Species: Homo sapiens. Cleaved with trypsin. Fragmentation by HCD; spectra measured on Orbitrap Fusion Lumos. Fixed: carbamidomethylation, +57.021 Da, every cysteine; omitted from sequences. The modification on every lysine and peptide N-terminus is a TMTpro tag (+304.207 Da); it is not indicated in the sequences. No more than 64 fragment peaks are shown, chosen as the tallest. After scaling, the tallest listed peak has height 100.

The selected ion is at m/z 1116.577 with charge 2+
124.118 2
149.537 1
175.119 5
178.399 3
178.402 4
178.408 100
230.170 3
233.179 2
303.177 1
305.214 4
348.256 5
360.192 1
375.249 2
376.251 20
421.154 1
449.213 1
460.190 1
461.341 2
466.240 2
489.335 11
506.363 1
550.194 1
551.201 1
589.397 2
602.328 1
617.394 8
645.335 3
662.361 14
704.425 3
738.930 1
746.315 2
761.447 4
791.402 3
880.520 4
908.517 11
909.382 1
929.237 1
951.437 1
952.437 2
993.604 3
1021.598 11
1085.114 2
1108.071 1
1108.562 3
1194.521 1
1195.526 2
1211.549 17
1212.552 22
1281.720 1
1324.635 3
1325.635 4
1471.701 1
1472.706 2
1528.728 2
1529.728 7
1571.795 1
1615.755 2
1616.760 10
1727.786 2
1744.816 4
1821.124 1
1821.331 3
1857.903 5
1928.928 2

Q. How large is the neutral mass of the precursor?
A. Using (m/z − 1.00728) × 2, the mass is 2231.139 Da.

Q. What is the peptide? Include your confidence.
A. ALQSGFLPYCEPVYQR
Chance of being right: 99%

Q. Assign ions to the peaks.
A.
- 1212.552: y9 isotope
- 376.251: b1
- 1211.549: y9
- 662.361: y5
- 489.335: b2
- 908.517: b6
- 1021.598: b7
- 617.394: b3
- 175.119: y1
- 348.256: a1
- 880.520: a6
- 1325.635: y10 isotope
- 761.447: b5
- 305.214: cleaved tag
- 993.604: a7
- 645.335: y5-NH3
- 704.425: b4
- 791.402: y6
- 1324.635: y10
- 1472.706: y11 isotope
- 589.397: a3
- 746.315: int(PYCEPV)
- 1528.728: y12
- 461.341: a2
- 466.240: y3
- 1615.755: y13
- 1195.526: y9-NH3 isotope
- 1471.701: y11
- 303.177: y2
- 1194.521: y9-NH3
- 550.194: int(PYCE)
- 951.437: y7
- 1281.720: b9
- 421.154: int(PYC)
- 360.192: int(PVY)
- 1108.071: parent-NH3^2+
- 449.213: y3-NH3

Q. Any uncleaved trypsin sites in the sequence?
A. None present.

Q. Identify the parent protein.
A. Transportin-1 (TNPO1, Q92973), residues 604 to 619; it is shared, with other genes numbering 1.

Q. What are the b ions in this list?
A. b1, b2, b3, b4, b5, b6, b7 and b9.